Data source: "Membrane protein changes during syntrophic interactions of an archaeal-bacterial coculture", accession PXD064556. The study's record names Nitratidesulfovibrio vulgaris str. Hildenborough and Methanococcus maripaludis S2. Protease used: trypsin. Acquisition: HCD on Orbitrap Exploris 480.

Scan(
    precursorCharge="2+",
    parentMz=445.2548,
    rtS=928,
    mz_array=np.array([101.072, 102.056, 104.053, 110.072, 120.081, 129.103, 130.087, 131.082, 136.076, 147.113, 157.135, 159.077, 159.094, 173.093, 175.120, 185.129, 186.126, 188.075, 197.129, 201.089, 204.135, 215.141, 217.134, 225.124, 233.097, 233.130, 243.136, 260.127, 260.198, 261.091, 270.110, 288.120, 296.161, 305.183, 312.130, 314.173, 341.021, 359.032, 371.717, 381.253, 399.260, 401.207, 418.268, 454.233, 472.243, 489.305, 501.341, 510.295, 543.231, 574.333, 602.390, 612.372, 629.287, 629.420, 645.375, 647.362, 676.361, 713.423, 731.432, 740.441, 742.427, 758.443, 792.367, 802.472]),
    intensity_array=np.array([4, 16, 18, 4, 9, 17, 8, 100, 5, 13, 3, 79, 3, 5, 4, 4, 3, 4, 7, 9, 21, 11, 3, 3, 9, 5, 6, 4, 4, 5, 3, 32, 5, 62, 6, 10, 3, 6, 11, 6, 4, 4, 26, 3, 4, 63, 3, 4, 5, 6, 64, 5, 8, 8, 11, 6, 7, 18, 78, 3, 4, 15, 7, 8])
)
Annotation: 147.11 y1 +K; 204.14 y2 +G; 305.18 y3 +T; 418.27 y4 +I; 489.31 y5 +A; 602.39 y6 +L; 731.43 y7 +E; 802.47 y8 +A; 159.08 b2 +SA; 288.12 b3 +E; 401.21 b4 +L; 472.24 b5 +A; 129.10 y1-H2O; 130.09 y1-NH3; 186.13 y2-H2O; 713.42 y7-H2O; 270.11 b3-H2O; 454.23 b5-H2O; 131.08 a2; 260.13 a3; 157.14 internal LA-CO; 173.09 internal AE-CO; 185.13 internal LA; 197.13 internal IT-H2O; 201.09 internal AE; 215.14 internal IT; 225.12 internal EL-H2O; 243.14 internal EL; 296.16 internal AEL-H2O; 314.17 internal AEL; 399.26 internal LAIT; 102.06 E immonium
Peptide: SAELAITGK (prob. 0.99)
PTMs: none
Chemical formula: C38H68N10O14
Calculated mass: 888.4916 Da
Share of listed intensity explained: 78%
Bond coverage: 8 of 8
Source protein: Peptidase, M16 family, putative (DVU_2379, Q729H2)
Taxon: Nitratidesulfovibrio vulgaris
Observed mass: 888.495 Da